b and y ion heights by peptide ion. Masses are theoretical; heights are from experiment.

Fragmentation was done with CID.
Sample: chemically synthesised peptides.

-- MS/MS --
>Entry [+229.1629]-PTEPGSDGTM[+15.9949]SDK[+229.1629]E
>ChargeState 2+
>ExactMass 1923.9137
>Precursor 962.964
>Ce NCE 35
# Ion m/z | height (%) | annotation
428.2707 | 5 | b2
505.3183 | 43 | y2
557.3132 | 43 | b3
889.4376 | 10 | b13(2+)
913.4465 | 100 | b7
1012.4819 | 48 | y7
1368.6150 | 29 | y11
1420.6100 | 24 | b12

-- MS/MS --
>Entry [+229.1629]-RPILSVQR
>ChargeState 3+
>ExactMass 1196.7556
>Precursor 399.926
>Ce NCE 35
# Ion m/z | height (%) | annotation
175.1190 | 44 | y1
193.6393 | 11 | b1(2+)
201.6266 | 5 | y3(2+)
242.1657 | 5 | b2(2+)
245.1426 | 3 | y4(2+)
298.7077 | 7 | b3(2+)
301.6847 | 3 | y5(2+)
303.1775 | 10 | y2
355.2498 | 8 | b4(2+)
358.2267 | 5 | y6(2+)
386.2713 | 49 | b1
406.7531 | 2 | y7(2+)
448.3000 | 61 | b6(2+)
483.3241 | 7 | b2
489.2780 | 85 | y4
512.3292 | 100 | b7(2+)
596.4081 | 5 | b3
602.3621 | 34 | y5
715.4461 | 2 | y6
796.5242 | 3 | b5
812.4988 | 10 | y7
895.5927 | 5 | b6

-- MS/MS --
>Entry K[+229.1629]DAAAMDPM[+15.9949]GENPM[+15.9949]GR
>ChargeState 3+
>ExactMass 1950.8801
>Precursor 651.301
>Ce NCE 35
# Ion m/z | height (%) | annotation
232.1404 | 5 | y2
308.1868 | 2 | b4(2+)
343.7054 | 12 | b5(2+)
360.1607 | 2 | y6(2+)
379.1758 | 2 | y3
388.6714 | 2 | y7(2+)
409.2256 | 13 | b6(2+)
462.1891 | 2 | y8(2+)
466.7391 | 36 | b7(2+)
473.2921 | 6 | b2
476.2286 | 37 | y4
510.7155 | 100 | y9(2+)
515.2654 | 8 | b8(2+)
544.3292 | 7 | b3
568.2290 | 32 | y10(2+)
588.7831 | 31 | b9(2+)
590.2715 | 40 | y5
615.3663 | 25 | b4
617.2939 | 14 | b10(2+)
633.7492 | 60 | y11(2+)
669.2678 | 9 | y12(2+)
681.8152 | 55 | b11(2+)
686.4034 | 22 | b5
704.7863 | 3 | y13(2+)
719.3141 | 3 | y6
738.8367 | 65 | b12(2+)
740.3049 | 15 | y14(2+)
776.3356 | 20 | y7
787.3630 | 5 | b13(2+)
797.8184 | 1 | y15(2+)
817.4440 | 19 | b6
860.8807 | 18 | b14(2+)
889.3915 | 8 | b15(2+)
923.3710 | 4 | y8
932.4709 | 65 | b7
1020.4237 | 36 | y9
1135.4507 | 10 | y10
1266.4912 | 2 | y11

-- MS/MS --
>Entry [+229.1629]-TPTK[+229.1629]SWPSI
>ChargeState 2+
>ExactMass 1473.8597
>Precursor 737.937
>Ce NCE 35
# Ion m/z | height (%) | annotation
316.1867 | 9 | y3
331.2179 | 16 | b1
443.7917 | 6 | b4(2+)
473.7816 | 7 | y6(2+)
487.3078 | 22 | b5(2+)
502.2660 | 3 | y4
524.3054 | 12 | y7(2+)
529.3184 | 3 | b3
572.8318 | 11 | y8(2+)
580.3474 | 100 | b6(2+)
589.2980 | 1 | y5
628.8738 | 49 | b7(2+)
672.3898 | 39 | b8(2+)
886.5762 | 3 | b4
946.5559 | 3 | y6
973.6083 | 6 | b5
1047.6036 | 3 | y7
1144.6564 | 30 | y8
1159.6876 | 14 | b6

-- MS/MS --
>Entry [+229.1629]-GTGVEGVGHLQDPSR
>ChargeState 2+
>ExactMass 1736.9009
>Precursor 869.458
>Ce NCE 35
# Ion m/z | height (%) | annotation
287.1917 | 1 | b1
359.2037 | 66 | y3
388.2393 | 2 | b2
445.2608 | 4 | b3
474.2307 | 2 | y4
512.2747 | 3 | b9(2+)
544.3292 | 7 | b4
568.8167 | 2 | b10(2+)
602.2892 | 3 | y5
632.8460 | 2 | b11(2+)
673.3718 | 22 | b5
690.3595 | 9 | b12(2+)
715.3734 | 4 | y6
730.3933 | 8 | b6
782.4019 | 1 | b14(2+)
829.4617 | 13 | b7
852.4323 | 5 | y7
886.4832 | 6 | b8
909.4537 | 12 | y8
1008.5221 | 2 | y9
1023.5421 | 8 | b9
1065.5436 | 22 | y10
1136.6261 | 6 | b10
1194.5862 | 6 | y11
1264.6847 | 6 | b11
1293.6545 | 1 | y12
1350.6760 | 3 | y13
1379.7117 | 100 | b12
1451.7238 | 2 | y14
1563.7965 | 2 | b14

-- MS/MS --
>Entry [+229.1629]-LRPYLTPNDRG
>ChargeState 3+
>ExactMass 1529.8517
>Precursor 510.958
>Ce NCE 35
# Ion m/z | height (%) | annotation
232.1404 | 20 | y2
250.1813 | 6 | b2(2+)
279.6352 | 5 | y5(2+)
330.1590 | 2 | y6(2+)
343.2543 | 2 | b1
347.1674 | 1 | y3
380.2394 | 3 | b4(2+)
436.7814 | 6 | b5(2+)
461.2103 | 4 | y4
487.3052 | 27 | b6(2+)
499.3554 | 14 | b2
535.8316 | 1 | b7(2+)
558.2631 | 28 | y5
592.8531 | 17 | b8(2+)
594.8096 | 1 | y10(2+)
650.3666 | 100 | b9(2+)
659.3107 | 20 | y6
772.3948 | 6 | y7
872.5555 | 1 | b5
973.6032 | 2 | b6
1032.5109 | 4 | y9

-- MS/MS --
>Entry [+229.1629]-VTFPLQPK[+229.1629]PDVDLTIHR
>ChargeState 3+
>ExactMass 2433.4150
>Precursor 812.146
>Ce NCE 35
# Ion m/z | height (%) | annotation
312.1779 | 2 | y2
329.2386 | 13 | b1
377.7140 | 2 | y6(2+)
425.2619 | 1 | y3
427.2481 | 1 | y7(2+)
430.2863 | 15 | b2
526.3096 | 3 | y4
533.2880 | 4 | y9(2+)
577.3547 | 33 | b3
639.3937 | 69 | y5
674.4075 | 3 | b4
685.4340 | 58 | b8(2+)
711.9169 | 5 | y10(2+)
733.9604 | 3 | b9(2+)
754.4206 | 9 | y6
760.4434 | 100 | y11(2+)
787.4915 | 19 | b5
791.4739 | 97 | b10(2+)
824.4726 | 2 | y12(2+)
841.0081 | 5 | b11(2+)
853.4890 | 42 | y7
881.0146 | 8 | y13(2+)
898.5215 | 88 | b12(2+)
915.5501 | 40 | b6
929.5410 | 39 | y14(2+)
955.0636 | 2 | b13(2+)
968.5160 | 2 | y8
1003.0753 | 14 | y15(2+)
1005.5874 | 20 | b14(2+)
1053.5991 | 42 | y16(2+)
1062.1295 | 13 | b15(2+)
1065.5687 | 45 | y9
1130.6589 | 22 | b16(2+)
1422.8267 | 1 | y10
1466.9136 | 2 | b9
1519.8794 | 12 | y11

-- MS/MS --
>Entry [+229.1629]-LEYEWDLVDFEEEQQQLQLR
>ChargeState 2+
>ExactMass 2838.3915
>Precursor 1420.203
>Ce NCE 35
# Ion m/z | height (%) | annotation
416.2616 | 1 | y3
472.2969 | 13 | b2
529.3456 | 2 | y4
635.3602 | 11 | b3
657.4042 | 3 | y5
764.4028 | 34 | b4
785.4628 | 4 | y6
913.5214 | 14 | y7
950.4821 | 15 | b5
1042.5640 | 17 | y8
1065.5090 | 100 | b6
1103.0266 | 1 | y17(2+)
1171.6066 | 24 | y9
1178.5931 | 40 | b7
1277.6615 | 35 | b8
1300.6492 | 13 | y10
1392.6885 | 49 | b9
1447.7175 | 75 | y11
1539.7568 | 7 | b10
1562.7445 | 44 | y12
1661.8130 | 21 | y13
1668.7994 | 11 | b11
1774.8970 | 52 | y14
1797.8420 | 7 | b12
1889.9240 | 16 | y15
1926.8846 | 6 | b13

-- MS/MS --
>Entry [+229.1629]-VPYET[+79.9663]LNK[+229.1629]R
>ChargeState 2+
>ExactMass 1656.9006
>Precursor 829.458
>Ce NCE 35
# Ion m/z | height (%) | annotation
329.2386 | 54 | b1
532.3768 | 8 | y2
589.3547 | 3 | b3
616.8156 | 69 | y7(2+)
646.4198 | 10 | y3
665.3419 | 58 | y8(2+)
718.3973 | 23 | b4
742.4017 | 4 | b8(2+)
759.5038 | 100 | y4
940.5178 | 7 | y5
1126.5383 | 3 | b7
1232.6238 | 40 | y7
1329.6765 | 44 | y8
1483.7963 | 4 | b8

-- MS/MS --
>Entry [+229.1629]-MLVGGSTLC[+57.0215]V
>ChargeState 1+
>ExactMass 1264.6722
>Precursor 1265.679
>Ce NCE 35
# Ion m/z | height (%) | annotation
361.2107 | 7 | b1
474.2948 | 39 | b2
573.3632 | 68 | b3
630.3846 | 27 | b4
687.4061 | 25 | b5
693.3236 | 2 | y7
774.4381 | 47 | b6
792.3920 | 5 | y8
875.4858 | 77 | b7
905.4761 | 7 | y9
988.5699 | 98 | b8
1148.6005 | 100 | b9